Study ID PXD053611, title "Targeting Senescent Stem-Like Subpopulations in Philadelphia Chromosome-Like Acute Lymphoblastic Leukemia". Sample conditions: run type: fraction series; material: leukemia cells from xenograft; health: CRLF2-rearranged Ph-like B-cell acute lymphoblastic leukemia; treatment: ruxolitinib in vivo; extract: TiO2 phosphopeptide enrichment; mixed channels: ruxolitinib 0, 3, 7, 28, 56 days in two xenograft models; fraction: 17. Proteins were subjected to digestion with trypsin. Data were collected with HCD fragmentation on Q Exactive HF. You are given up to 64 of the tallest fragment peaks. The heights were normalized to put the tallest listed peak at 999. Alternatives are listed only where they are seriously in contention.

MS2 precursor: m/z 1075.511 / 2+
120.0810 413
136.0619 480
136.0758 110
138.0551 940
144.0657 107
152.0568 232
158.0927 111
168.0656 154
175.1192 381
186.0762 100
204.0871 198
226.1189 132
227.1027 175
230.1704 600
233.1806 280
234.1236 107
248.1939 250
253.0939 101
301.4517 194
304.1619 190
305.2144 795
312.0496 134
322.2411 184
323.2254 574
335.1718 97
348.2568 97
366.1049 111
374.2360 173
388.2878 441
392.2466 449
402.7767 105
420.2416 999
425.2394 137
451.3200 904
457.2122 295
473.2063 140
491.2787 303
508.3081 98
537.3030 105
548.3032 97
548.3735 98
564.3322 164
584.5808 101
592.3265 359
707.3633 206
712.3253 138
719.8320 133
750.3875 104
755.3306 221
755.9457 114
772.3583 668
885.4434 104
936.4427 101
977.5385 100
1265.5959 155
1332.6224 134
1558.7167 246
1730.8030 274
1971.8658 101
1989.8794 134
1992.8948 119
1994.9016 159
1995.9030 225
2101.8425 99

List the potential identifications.
(tmtpro)-DATPESC(cam)SLLPQNEER [high]

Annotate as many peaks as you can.
175.1192: y1
304.1619: y2
772.3583: y6
885.4434: y7
1332.6224: y11
1558.7167: y13
1730.8030: y15
420.2416: b1
491.2787: b2
592.3265: b3
1265.5959: b9
158.0927: y1-NH3
755.3306: y6-NH3
392.2466: a1
564.3322: a3
305.2144: intact tag

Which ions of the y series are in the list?
y1, y2, y6, y7, y11, y13 and y15.

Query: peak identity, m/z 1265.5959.
At m/z 1265.5959: b9, corresponding to the first 9 residues (DATPESCSL), charge 1+.